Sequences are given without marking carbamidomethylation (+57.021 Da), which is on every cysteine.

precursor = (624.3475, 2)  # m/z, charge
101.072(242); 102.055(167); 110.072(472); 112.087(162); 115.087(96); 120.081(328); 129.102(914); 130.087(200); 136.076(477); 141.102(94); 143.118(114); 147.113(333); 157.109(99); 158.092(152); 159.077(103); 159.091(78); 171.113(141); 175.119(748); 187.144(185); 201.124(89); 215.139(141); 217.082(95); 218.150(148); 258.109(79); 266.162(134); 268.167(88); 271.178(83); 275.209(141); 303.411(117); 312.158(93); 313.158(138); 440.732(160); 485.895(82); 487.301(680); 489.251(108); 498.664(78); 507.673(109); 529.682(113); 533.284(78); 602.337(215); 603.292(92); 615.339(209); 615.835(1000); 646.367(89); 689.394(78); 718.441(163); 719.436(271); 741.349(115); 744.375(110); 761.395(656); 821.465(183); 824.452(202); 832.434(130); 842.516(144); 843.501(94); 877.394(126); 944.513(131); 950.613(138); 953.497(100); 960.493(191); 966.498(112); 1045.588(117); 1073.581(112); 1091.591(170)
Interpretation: RFTQLDAQLR, 99%
Modified residues: none
Formula: C54H90N18O16
Precursor mass error: +1.8 ppm
Bond coverage: 8 of 9
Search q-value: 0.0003
Organism: Homo sapiens
Neutral mass: 1246.680 Da
Labelled peaks: Q immonium (101.072), R-17 immonium (112.087), F immonium (120.081), y1-18 (157.109), y1-17 (158.092), y1 (175.119), y2-17 (271.178), y4 (487.301), b4 (533.284), y5 (602.337), precursor-18^2 (615.339), precursor-17^2 (615.835), b5 (646.367), b6-17 (744.375), b6 (761.395), b7 (832.434), y8 (944.513), b8 (960.493), a9 (1045.588), b9 (1073.581), y9 (1091.591)

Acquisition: Species of origin: Homo sapiens. Digestion was done with trypsin. The mass spectrometer used was Q Exactive HF, with HCD as the fragmentation method.